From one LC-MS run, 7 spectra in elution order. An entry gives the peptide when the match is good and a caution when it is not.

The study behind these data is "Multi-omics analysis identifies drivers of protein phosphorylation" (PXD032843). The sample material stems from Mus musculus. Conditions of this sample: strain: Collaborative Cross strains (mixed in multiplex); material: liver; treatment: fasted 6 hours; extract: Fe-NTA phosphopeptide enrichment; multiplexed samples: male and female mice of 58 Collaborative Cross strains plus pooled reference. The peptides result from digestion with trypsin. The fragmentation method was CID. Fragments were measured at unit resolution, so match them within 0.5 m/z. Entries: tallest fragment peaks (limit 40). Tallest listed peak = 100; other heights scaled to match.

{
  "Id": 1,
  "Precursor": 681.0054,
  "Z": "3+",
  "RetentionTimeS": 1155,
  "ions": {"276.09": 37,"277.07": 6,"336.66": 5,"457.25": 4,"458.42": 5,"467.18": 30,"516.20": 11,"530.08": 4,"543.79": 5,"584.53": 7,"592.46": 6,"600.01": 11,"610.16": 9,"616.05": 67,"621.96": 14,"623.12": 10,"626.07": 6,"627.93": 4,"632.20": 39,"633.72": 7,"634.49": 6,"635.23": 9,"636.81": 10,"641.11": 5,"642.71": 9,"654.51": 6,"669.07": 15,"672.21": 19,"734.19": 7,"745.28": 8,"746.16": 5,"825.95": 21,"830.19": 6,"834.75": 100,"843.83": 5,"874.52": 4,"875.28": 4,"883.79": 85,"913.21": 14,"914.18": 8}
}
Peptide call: [+229.1629]-RRSESS[+79.9663]GNLPSVADTR, 0.30; alternatively [+229.1629]-RRSES[+79.9663]SGNLPSVADTR, 0.25; alternatively [+229.1629]-RRSESSGNLPS[+79.9663]VADTR, 0.20; alternatively [+229.1629]-RRS[+79.9663]ESSGNLPSVADTR, 0.10
The peaks do not settle the modification site.
Measured neutral mass: 2039.994 Da
Assignments under the best match: 276.09 is y2, 592.46 is b8 2+, 600.01 is b9-H3PO4 2+, 642.71 is y12 2+, 745.28 is y7, 746.16 is y7 isotope, 825.95 is b13 2+, 834.75 is b14-H3PO4 2+, 874.52 is b14-H2O 2+, 883.79 is b14 2+

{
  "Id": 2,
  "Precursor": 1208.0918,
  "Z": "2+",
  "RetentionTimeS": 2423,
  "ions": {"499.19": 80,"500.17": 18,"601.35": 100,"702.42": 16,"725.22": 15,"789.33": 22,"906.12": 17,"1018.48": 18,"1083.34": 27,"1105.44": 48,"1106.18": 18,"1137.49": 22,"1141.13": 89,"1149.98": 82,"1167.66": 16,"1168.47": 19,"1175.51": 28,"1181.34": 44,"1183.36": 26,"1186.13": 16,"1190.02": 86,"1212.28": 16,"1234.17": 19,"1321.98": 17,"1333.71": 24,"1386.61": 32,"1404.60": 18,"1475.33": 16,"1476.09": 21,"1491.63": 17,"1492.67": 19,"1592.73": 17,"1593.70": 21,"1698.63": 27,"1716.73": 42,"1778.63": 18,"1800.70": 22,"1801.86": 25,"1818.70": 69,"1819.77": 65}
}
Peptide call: [+229.1629]-AES[+79.9663]PETSAVESTQSTPQK[+229.1629], 0.99
Bond coverage: 11 of 17 | Measured neutral mass: 2414.169 Da
Assignments: 499.19 is b3-H3PO4, 500.17 is b3-H3PO4 isotope, 601.35 is y3, 702.42 is y4, 725.22 is b5-H3PO4, 789.33 is y5, 906.12 is b6-H2O, 1018.48 is y7, 1083.34 is b9-H3PO4, 1105.44 is y8, 1181.34 is b9, 1212.28 is b10-H3PO4, 1333.71 is y10, 1404.60 is y11, 1491.63 is y12, 1492.67 is y12 isotope, 1592.73 is y13, 1593.70 is y13 isotope, 1716.73 is b15-H3PO4, 1800.70 is y15-H2O, 1801.86 is y15-H2O isotope, 1818.70 is y15, 1819.77 is y15 isotope

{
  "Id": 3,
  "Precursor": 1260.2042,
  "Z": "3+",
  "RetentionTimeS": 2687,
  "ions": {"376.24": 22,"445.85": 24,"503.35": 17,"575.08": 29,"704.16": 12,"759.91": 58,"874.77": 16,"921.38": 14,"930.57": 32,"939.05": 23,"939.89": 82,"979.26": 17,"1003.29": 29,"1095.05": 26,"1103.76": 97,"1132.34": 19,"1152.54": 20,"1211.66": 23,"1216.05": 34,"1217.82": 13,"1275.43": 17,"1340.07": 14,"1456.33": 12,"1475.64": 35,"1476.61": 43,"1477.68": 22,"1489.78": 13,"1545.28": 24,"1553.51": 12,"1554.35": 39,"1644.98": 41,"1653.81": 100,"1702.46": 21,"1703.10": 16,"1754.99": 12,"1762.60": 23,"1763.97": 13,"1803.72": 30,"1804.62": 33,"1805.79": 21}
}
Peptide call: [+229.1629]-TEDESLVENNDNVDETEGS[+79.9663]EEEDRENDK[+229.1629], 0.85; alternatively [+229.1629]-TEDESLVENNDNVDET[+79.9663]EGSEEEDRENDK[+229.1629], 0.15
The peaks do not settle the modification site.
Bond coverage: 9 of 27 | Measured neutral mass: 3777.591 Da
Assignments under the best match: 376.24 is y1, 445.85 is y5 2+, 503.35 is y6 2+, 575.08 is b3, 704.16 is b4, 759.91 is y11-H3PO4 2+, 874.77 is y13-H3PO4 2+, 939.89 is y14-H3PO4 2+, 979.26 is y14-H2O 2+, 1132.34 is b8, 1152.54 is y17 2+, 1217.82 is y19-H3PO4 2+, 1275.43 is y20-H3PO4 2+, 1475.64 is b11, 1553.51 is y25-H3PO4 2+, 1644.98 is b26 2+, 1702.46 is b27 2+, 1803.72 is b14, 1804.62 is b14 isotope

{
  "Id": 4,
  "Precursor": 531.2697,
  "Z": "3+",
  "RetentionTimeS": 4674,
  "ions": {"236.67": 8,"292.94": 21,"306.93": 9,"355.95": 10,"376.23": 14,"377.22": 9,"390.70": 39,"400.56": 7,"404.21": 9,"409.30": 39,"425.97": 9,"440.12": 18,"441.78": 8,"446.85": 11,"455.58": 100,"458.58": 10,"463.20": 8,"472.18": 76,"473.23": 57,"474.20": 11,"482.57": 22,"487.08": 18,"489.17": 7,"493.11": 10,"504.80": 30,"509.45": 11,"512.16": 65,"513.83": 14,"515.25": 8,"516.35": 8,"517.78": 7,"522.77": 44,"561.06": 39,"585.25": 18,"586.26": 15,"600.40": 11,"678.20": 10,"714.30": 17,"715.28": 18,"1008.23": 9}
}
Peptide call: [+229.1629]-SES[+79.9663]PPAELPSLR, 0.60; alternatively [+229.1629]-S[+79.9663]ESPPAELPSLR, 0.30
The peaks do not settle the modification site.
Measured neutral mass: 1590.787 Da
Assignments under the best match: 236.67 is y4 2+, 390.70 is b6-H3PO4 2+, 404.21 is b5 2+, 440.12 is b6 2+, 441.78 is y8 2+, 455.58 is b7-H3PO4 2+, 472.18 is y4, 512.16 is b8-H3PO4 2+, 515.25 is b3-H3PO4, 561.06 is b8 2+, 585.25 is y5, 600.40 is b9-H2O 2+, 714.30 is y6

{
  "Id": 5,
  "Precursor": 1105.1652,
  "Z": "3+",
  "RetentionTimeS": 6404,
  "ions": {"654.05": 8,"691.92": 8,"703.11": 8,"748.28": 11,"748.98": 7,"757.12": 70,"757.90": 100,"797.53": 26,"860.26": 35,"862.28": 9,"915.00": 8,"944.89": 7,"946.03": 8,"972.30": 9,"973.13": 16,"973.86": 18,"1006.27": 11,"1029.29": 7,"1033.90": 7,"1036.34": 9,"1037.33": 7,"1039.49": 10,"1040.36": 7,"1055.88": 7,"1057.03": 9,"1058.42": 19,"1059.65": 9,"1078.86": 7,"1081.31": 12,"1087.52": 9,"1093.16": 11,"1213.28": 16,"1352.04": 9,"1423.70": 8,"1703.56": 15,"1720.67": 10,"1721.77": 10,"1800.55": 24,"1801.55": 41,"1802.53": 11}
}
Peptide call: [+229.1629]-YSLVDQTSGDQSPLPPC[+57.0215]T[+79.9663]PTPPC[+57.0215]AEMR, 0.40; alternatively [+229.1629]-YSLVDQTSGDQS[+79.9663]PLPPC[+57.0215]TPTPPC[+57.0215]AEMR, 0.15
The peaks do not settle the modification site.
Measured neutral mass: 3312.474 Da
Assignments under the best match: 748.28 is y13-H3PO4 2+, 797.53 is y13 2+, 860.26 is y7, 946.03 is y16 2+, 1036.34 is b7, 1037.33 is b7 isotope, 1058.42 is y9, 1352.04 is y24-H2O 2+, 1423.70 is b11, 1720.67 is b14, 1721.77 is b14 isotope

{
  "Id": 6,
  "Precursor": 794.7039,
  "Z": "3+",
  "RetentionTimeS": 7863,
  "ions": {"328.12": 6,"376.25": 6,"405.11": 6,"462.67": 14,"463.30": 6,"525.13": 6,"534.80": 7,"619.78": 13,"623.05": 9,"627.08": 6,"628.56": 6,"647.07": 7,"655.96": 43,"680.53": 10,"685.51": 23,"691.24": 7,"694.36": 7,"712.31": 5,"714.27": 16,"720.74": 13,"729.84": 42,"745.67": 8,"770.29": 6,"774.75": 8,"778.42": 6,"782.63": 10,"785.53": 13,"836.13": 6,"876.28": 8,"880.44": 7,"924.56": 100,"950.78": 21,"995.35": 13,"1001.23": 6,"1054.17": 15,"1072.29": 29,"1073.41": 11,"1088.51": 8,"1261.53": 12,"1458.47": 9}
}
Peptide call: [+42.0106]-AGRES[+79.9663]PPPSAPSMAPISFGFTR, 0.98
Bond coverage: 9 of 21 | Measured neutral mass: 2381.090 Da
Assignments: 405.11 is y3-H2O, 462.67 is y8 2+, 525.13 is b5-H3PO4, 619.78 is b12-H2O 2+, 623.05 is b5, 627.08 is y5, 628.56 is b12 2+, 655.96 is y12 2+, 680.53 is b14-H3PO4 2+, 691.24 is y13 2+, 694.36 is b13 2+, 714.27 is y6, 720.74 is b14-H2O 2+, 729.84 is b14 2+, 774.75 is y15-NH3 2+ or y15-H2O 2+, 778.42 is b15 2+, 880.44 is y17 2+, 924.56 is y8, 995.35 is y9, 1001.23 is b9, 1054.17 is b20 2+ or b10-H2O, 1072.29 is b10, 1073.41 is b10 isotope, 1458.47 is b14

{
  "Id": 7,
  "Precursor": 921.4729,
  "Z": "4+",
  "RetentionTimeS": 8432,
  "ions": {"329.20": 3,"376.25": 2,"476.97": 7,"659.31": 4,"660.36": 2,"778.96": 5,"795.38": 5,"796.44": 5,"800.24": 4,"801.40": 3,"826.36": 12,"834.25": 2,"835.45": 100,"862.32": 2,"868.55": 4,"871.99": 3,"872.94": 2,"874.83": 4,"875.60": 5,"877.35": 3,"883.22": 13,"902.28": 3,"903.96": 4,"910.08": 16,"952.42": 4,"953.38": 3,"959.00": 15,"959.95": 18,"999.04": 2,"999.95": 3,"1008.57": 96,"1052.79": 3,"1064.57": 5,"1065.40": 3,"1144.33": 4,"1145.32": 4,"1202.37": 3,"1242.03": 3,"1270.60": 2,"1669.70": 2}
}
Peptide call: [+229.1629]-VPM[+15.9949]AGVGGTEGPEQLPAPC[+57.0215]PSQTGS[+79.9663]PPVGLIK[+229.1629], 0.65; alternatively [+229.1629]-VPM[+15.9949]AGVGGTEGPEQLPAPC[+57.0215]PS[+79.9663]QTGSPPVGLIK[+229.1629], 0.15; alternatively [+229.1629]-VPM[+15.9949]AGVGGTEGPEQLPAPC[+57.0215]PSQT[+79.9663]GSPPVGLIK[+229.1629], 0.10
The peaks do not settle the modification site.
Measured neutral mass: 3681.862 Da
Assignments under the best match: 329.20 is b1, 376.25 is y1, 659.31 is y4, 660.36 is y4 isotope, 795.38 is y13 2+, 800.24 is b6, 826.36 is y14-H3PO4 2+, 883.22 is b16 2+, 910.08 is b17-H2O 2+, 952.42 is y7, 959.95 is y16 2+, 999.04 is y17-H2O 2+, 1064.57 is y18 2+, 1144.33 is b10